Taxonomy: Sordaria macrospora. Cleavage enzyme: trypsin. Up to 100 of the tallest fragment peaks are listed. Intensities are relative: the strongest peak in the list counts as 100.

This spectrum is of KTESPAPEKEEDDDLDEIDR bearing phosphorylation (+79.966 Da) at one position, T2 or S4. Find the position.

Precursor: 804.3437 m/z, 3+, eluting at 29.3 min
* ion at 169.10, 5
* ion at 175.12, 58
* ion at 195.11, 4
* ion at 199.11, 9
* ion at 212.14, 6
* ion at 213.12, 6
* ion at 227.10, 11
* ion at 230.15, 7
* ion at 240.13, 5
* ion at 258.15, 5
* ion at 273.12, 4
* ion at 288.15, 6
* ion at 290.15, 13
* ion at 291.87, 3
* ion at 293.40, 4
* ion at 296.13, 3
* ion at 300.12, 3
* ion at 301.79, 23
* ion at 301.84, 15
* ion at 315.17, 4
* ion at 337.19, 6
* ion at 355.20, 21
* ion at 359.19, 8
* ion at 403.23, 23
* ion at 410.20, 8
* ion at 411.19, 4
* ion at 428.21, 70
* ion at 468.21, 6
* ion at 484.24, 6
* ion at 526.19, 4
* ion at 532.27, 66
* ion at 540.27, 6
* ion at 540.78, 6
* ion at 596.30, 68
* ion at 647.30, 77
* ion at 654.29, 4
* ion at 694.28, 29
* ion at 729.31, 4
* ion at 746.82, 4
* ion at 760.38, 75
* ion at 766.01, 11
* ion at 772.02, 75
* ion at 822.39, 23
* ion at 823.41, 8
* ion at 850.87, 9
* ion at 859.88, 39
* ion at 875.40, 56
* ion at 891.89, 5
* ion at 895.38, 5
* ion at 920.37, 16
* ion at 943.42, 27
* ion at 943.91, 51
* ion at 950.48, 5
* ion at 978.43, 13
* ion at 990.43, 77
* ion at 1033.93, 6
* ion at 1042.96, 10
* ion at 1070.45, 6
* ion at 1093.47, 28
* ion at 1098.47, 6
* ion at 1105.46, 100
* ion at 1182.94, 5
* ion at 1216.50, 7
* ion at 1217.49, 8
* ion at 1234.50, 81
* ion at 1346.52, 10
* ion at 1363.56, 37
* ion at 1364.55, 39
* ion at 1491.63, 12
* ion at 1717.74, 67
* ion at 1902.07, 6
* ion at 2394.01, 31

The site turns out to be S4: KTES(ph)PAPEKEEDDDLDEIDR. The ion evidence from b2 at 230.15 and b3 at 359.19 matches a modified S4 and not a modification on T2.

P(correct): 99%
Annotated peaks: 169.10 [internal PA], 175.12 [y1], 199.11 [internal PE-CO], 212.14 [b2-H2O], 213.12 [b2-NH3], 227.10 [internal PE], 230.15 [b2], 240.13 [internal EK-H2O], 258.15 [internal EK], 273.12 [y2-NH3], 290.15 [y2], 337.19 [internal PEK-H2O], 355.20 [internal PEK], 359.19 [b3], 403.23 [y3], 428.21 [b4-H3PO4], 484.24 [internal PEKE], 526.19 [b4], 532.27 [y4], 540.27 [b10-H3PO4++], 596.30 [b6-H3PO4], 647.30 [y5], 694.28 [b6], 760.38 [y6], 822.39 [b8-H3PO4], 850.87 [y14-NH3++], 875.40 [y7], 920.37 [b8], 943.42 [y16++], 950.48 [b9-H3PO4], 990.43 [y8], 1105.46 [y9], 1216.50 [y10-H2O], 1217.49 [y10-NH3], 1234.50 [y10], 1346.52 [y11-NH3], 1363.56 [y11], 1491.63 [y12], 1717.74 [y14]